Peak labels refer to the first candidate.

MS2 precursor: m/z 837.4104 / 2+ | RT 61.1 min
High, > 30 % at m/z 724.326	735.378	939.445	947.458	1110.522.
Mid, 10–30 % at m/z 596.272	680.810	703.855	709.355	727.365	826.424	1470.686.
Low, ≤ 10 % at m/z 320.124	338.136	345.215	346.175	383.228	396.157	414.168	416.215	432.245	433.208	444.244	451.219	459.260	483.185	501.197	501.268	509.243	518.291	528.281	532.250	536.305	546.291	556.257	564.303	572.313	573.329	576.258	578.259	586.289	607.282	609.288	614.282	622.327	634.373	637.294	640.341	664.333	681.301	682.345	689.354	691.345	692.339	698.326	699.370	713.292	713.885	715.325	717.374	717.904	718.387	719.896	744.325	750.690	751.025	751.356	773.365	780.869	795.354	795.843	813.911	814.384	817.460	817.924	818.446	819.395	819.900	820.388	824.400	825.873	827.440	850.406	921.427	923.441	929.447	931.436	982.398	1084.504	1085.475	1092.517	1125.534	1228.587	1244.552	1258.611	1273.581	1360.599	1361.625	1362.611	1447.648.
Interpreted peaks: internal SSY-18 (320.124); internal SSY (338.136); b(4)-18 (383.228); internal SYY-18 (396.157); internal SYY (414.168); y(4) (416.215); internal LSSY (451.219); internal SSYY (501.197); internal PDYR (532.250); a(5) (536.305); b(5)-18 (546.291); b(5) (564.303); y(5) (572.313); y(10)^2 (637.294); y(11)^2 (680.810); a(6) (699.370); b(6)-18 (709.355); y(12)-18^2 (715.325); y(6)-18 (717.374); y(12)^2 (724.326); b(6) (727.365); y(6) (735.378); internal PDYRPD (744.325); y(13)^2 (780.869); y(7) (850.406); b(8)-18 (921.427); y(8)-18 (929.447); b(8) (939.445); y(8) (947.458); b(9)-18 (1084.504); y(9)-18 (1092.517); y(9) (1110.522); b(10) (1258.611); y(10) (1273.581); y(12) (1447.648); b(12) (1470.686)
Call: LLSSYYPDYRPDGK
Posterior probability: 99%
PTMs: none; Error: -2.1 ppm; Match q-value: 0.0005

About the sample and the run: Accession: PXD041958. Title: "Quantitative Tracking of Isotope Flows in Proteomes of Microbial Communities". Digestion enzyme: trypsin. Spectra were recorded on LTQ Orbitrap Velos using CID fragmentation.